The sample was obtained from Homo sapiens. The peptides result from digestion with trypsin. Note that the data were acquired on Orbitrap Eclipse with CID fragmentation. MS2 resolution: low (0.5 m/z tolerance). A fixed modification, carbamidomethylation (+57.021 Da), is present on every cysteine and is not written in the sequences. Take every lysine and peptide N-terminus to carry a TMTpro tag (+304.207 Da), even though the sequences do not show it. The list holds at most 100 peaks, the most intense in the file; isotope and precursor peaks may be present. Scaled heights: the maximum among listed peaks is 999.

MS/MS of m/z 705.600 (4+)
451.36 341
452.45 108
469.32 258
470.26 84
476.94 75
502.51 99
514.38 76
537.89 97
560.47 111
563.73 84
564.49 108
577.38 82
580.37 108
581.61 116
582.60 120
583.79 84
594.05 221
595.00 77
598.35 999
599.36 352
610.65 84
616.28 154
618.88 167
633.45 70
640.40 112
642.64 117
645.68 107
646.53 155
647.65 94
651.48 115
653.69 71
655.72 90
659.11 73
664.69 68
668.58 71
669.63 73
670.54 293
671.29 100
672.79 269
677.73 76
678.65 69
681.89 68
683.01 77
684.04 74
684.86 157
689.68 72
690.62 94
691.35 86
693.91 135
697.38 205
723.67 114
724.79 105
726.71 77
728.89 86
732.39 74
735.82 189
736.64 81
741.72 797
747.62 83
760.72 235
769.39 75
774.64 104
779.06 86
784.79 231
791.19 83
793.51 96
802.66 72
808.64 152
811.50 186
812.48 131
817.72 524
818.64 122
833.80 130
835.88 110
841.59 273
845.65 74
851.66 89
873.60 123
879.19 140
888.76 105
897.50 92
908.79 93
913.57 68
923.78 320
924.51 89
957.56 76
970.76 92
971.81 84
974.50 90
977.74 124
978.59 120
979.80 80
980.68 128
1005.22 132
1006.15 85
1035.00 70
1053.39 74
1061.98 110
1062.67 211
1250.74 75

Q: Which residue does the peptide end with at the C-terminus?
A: Residue: arginine (R).

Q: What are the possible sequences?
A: ANIVAYHDSIMNPDYNVEFFR, probability 0.99

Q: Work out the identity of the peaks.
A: 469.32 = y_3+, 598.35 = y_4+, 697.38 = y_5+, 811.50 = y_6+, 974.50 = y_7+, 760.72 = b_11++, 817.72 = b_12++, 923.78 = b_14++, 1005.22 = b_15++, 1061.98 = b_16++, 451.36 = y_3-H2O+, 580.37 = y_4-H2O+, 957.56 = y_7-NH3+, 452.45 = y_3-H2O+ M+1, 470.26 = y_3+ M+1, 599.36 = y_4+ M+1

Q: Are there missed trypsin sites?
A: No, none.